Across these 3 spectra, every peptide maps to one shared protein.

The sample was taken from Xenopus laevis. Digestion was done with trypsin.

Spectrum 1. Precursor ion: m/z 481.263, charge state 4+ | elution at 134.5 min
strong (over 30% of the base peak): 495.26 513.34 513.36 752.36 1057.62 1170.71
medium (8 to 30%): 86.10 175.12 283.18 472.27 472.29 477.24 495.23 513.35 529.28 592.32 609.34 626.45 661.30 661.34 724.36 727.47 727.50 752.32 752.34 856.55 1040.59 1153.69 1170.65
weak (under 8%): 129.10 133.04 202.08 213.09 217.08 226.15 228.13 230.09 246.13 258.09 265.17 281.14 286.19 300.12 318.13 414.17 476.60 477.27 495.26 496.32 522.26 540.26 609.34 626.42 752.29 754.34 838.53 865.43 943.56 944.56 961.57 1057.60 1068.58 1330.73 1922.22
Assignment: GPKPDPC(+57.02)LNSETIPLKR
Match probability: 99%
Other contenders: nothing close
Assigned peaks: {"immonium L/I": 86.10, "immonium C(cam)": 133.04, "y1": 175.12, "b3-H2O": 265.17, "b3": 283.18, "y7+++": 286.19, "int(SET)": 318.13, "y8++": 472.29, "y12+++": 476.60, "b5-H2O": 477.24, "b5": 495.26, "y4-NH3": 496.32, "y4": 513.35, "y9++": 529.28, "b6": 592.32, "y5": 626.42, "a7": 724.36, "y6": 727.50, "b7": 752.34, "y7-H2O": 838.53, "y7": 856.55, "b8": 865.43, "y8": 943.56, "y8 isotope": 944.56, "y9-NH3": 1040.59, "y9": 1057.60, "y10-NH3": 1153.69, "y10": 1170.71, "y11": 1330.73}

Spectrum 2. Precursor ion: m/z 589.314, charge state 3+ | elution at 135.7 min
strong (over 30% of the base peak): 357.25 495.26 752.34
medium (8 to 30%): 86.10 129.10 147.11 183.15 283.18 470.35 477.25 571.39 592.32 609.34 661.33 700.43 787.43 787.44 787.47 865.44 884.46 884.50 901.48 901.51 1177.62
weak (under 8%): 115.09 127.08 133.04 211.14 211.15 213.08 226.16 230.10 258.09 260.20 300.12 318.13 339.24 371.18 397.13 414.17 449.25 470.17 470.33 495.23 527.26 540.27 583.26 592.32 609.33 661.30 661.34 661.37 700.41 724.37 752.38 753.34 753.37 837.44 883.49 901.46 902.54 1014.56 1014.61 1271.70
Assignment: GPKPDPC(+57.02)LNSETIPLK
Match probability: 99%
Other contenders: nothing close
Assigned peaks: {"immonium L/I": 86.10, "a2": 127.08, "y1-H2O": 129.10, "immonium C(cam)": 133.04, "y1": 147.11, "int(IP-CO)": 183.15, "int(IP)": 211.15, "int(PD)": 213.08, "int(PK)": 226.16, "int(PC(+57.02)-CO)": 230.10, "int(PC(+57.02))": 258.09, "y2": 260.20, "b3": 283.18, "int(SET-H2O)": 300.12, "int(SET)": 318.13, "y3-H2O": 339.24, "y3": 357.25, "int(PC(+57.02)L)": 371.18, "int(PDPC(+57.02))": 470.17, "y4": 470.33, "b5-H2O": 477.25, "b5": 495.26, "y5": 571.39, "int(PDPC(+57.02)L)": 583.26, "b6": 592.32, "y6": 700.43, "b7": 752.34, "b7 isotope": 753.34, "y7": 787.44, "a8": 837.44, "b8": 865.44, "y8-H2O": 883.49, "y8-NH3": 884.46, "y8": 901.51, "y9": 1014.56, "y11": 1271.70}

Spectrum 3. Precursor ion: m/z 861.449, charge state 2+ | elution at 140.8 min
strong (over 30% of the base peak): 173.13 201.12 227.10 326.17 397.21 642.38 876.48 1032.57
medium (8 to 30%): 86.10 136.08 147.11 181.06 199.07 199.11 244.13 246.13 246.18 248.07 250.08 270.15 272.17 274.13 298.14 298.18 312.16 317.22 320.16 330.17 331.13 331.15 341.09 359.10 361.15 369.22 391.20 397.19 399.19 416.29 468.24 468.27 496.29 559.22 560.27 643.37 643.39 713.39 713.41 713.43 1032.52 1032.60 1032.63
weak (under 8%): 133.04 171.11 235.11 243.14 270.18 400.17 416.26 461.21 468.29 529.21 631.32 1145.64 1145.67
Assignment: SLESC(+57.02)LGVYAPEVAVK
Match probability: 99%
Other contenders: nothing close
Assigned peaks: {"immonium L/I": 86.10, "immonium C(cam)": 133.04, "immonium Y": 136.08, "y1": 147.11, "a2": 173.13, "int(PE-CO)": 199.11, "b2": 201.12, "int(PE)": 227.10, "int(YA)": 235.11, "int(LE)": 243.14, "int(C(+57.02)L-CO)": 246.13, "y2": 246.18, "int(SC(+57.02))": 248.07, "int(LGV)": 270.18, "int(C(+57.02)L)": 274.13, "int(APE)": 298.14, "b3-H2O": 312.16, "y3": 317.22, "int(GVY)": 320.16, "int(PEV)": 326.17, "b3": 330.17, "int(C(+57.02)LG)": 331.15, "int(SC(+57.02)L)": 361.15, "int(GVYA)": 391.20, "int(APEV)": 397.21, "b4-H2O": 399.19, "y4": 416.29, "int(YAPE)": 461.21, "b5-H2O": 559.22, "y6": 642.38, "y6 isotope": 643.39, "y7": 713.41, "y8": 876.48, "y10": 1032.57, "y11": 1145.67}

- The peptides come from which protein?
  Gamma-interferon-inducible lysosomal thiol reductase (ifi30.L, I3PB85).

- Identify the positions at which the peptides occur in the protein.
  SLESCLGVYAPEVAVK (156-171), GPKPDPCLNSETIPLK (234-249), GPKPDPCLNSETIPLKR (234-250).

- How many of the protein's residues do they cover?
  The peptides include 33 of the 256 residues of the protein (13%).